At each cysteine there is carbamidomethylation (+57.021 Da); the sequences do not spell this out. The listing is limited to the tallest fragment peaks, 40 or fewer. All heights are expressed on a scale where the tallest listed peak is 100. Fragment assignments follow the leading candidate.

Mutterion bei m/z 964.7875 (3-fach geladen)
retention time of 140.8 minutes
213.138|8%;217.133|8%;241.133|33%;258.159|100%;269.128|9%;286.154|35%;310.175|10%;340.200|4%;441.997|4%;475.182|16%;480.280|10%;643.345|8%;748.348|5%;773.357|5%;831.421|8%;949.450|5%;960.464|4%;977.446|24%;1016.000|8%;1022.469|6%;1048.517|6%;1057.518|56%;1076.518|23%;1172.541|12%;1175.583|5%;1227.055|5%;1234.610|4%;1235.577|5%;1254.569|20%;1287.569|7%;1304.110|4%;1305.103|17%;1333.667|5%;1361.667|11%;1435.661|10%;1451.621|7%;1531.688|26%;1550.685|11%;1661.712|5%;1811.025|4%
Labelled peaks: y2 310.18, y4 480.28, y5 643.35, y7 831.42, y8 960.46, y9 1057.52, y10 1172.54, y11 1287.57, y13 1531.69, y21 2+ 1254.57, y22 2+ 1304.11, b2 286.15, b11 1361.67, b17-H2O 2+ 1022.47, a2 258.16, a11 1333.67, PFDD internal 475.18
Rank 1: WVVGFCDERLVPFDDPESTYGLYK
Confidence in the match: 99%
Modified residues: only the fixed ones
Precursor error: -2.4 ppm
Intensity explained: 61%
Cleavages seen: 11 of 23
Source protein: 6-phosphogluconolactonase (PGLS, A0A671XR35)
Location: 65-88
Neutral mass: 2891.341 Da

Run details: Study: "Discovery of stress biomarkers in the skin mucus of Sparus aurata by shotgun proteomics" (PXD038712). The sample material stems from Sparus aurata. Experimental condition: material: skin mucus; treatment: hypoxia. The protease here was trypsin. Instrument for these spectra: Q Exactive.